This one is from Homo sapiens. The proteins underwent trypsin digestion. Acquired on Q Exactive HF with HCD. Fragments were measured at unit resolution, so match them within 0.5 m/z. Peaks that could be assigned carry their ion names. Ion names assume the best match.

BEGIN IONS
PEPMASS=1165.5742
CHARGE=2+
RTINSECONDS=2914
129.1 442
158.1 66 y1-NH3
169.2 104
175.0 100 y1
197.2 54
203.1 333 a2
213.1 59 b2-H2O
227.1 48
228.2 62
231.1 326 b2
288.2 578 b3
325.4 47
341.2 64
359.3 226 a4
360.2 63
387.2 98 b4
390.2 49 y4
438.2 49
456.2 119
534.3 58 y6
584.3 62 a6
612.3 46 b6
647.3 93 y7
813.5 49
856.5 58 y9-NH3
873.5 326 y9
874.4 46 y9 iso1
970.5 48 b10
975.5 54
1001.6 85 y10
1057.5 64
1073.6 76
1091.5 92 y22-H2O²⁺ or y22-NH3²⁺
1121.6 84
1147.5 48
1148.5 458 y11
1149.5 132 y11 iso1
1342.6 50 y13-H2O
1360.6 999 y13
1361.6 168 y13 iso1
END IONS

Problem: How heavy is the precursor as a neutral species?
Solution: Neutral mass = 2 × (m/z − 1.00728) = 2329.134 Da.

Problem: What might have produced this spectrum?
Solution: MVGVKPVGSDPDFQPELSGAGSR (prob. 99%)